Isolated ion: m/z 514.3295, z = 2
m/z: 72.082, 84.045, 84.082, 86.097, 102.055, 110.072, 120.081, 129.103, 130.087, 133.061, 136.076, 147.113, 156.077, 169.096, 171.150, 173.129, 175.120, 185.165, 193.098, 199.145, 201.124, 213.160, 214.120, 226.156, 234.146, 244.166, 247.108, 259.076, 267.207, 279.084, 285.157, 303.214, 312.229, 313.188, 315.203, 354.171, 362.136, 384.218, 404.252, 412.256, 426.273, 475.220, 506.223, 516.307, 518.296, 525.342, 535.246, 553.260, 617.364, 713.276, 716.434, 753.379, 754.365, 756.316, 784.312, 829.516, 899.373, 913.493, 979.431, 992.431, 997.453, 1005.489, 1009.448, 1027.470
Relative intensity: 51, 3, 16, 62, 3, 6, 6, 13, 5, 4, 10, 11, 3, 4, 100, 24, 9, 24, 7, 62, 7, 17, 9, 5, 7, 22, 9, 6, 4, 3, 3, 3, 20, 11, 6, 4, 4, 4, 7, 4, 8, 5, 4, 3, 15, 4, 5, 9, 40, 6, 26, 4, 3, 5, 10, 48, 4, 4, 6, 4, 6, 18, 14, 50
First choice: VVLVVNVASK, probability 0.99
PTMs: none
Mass error: +0.7 ppm
Species: Sordaria macrospora
Peak identities:
imm. V: 72.08
imm. K-NH3: 84.08
imm. L/I: 86.10
y1-H2O: 129.10
y1-NH3: 130.09
y1: 147.11
a2: 171.15
int VL-CO: 185.17
b2: 199.15
int VL: 213.16
int VN: 214.12
y2: 234.15
int NVA: 285.16
b3: 312.23
int VVN: 313.19
y4: 404.25
int VVNV: 412.26
int LVVN: 426.27
y5: 518.30
y6: 617.36
y7: 716.43
y8: 829.52

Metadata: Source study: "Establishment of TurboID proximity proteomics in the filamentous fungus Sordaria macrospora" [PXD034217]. Sample: Sordaria macrospora. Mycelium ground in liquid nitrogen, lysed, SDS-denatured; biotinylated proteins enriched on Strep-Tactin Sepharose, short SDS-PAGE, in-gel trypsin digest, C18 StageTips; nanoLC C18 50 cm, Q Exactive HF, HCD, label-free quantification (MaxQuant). Enzyme used for proteolysis: trypsin. Spectra were acquired on Q Exactive HF. Fragment m/z values are singly charged equivalents where a charge could be assigned, and as recorded otherwise.